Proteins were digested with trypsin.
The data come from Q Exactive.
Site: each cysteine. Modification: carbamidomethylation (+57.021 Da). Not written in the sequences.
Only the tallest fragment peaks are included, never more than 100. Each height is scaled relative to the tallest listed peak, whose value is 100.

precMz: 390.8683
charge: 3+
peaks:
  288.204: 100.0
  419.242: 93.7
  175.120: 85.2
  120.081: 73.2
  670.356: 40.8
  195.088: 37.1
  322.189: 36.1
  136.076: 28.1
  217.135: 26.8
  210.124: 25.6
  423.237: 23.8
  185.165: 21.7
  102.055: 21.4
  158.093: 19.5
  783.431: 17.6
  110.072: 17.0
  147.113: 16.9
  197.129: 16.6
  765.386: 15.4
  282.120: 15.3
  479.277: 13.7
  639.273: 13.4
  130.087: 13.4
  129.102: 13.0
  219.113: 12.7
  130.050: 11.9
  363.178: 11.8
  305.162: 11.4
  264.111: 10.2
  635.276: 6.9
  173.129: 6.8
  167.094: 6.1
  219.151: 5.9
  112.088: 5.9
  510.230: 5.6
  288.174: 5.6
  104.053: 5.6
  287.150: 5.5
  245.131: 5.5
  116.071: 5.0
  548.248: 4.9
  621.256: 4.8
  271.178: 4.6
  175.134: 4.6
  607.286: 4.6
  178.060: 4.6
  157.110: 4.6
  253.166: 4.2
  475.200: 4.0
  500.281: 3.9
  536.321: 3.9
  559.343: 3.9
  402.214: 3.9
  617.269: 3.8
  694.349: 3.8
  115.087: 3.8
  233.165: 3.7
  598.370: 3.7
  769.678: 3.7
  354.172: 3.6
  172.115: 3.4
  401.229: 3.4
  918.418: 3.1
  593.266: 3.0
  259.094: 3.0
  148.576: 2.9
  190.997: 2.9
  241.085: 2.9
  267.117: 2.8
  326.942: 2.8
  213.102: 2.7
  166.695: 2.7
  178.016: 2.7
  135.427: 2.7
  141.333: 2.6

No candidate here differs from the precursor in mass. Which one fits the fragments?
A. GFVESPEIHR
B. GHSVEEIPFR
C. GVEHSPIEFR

B
Ion matches (b and y): 1 for A, 8 for B and 4 for C.

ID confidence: very strong, 99%
Identified fragments: 102.055 immonium E; 110.072 immonium H; 112.088 immonium R-NH3; 120.081 immonium F; 157.110 y1-H2O; 158.093 y1-NH3; 167.094 a2; 175.120 y1; 195.088 b2; 210.124 y3(2+); 217.135 internal-PF-CO; 245.131 internal-PF; 259.094 internal-EE; 264.111 b3-H2O; 282.120 b3; 305.162 y2-NH3; 322.189 y2; 363.178 b4-H2O; 401.229 y3-H2O; 402.214 y3-NH3; 419.242 y3; 510.230 b5; 621.256 b6-H2O; 639.273 b6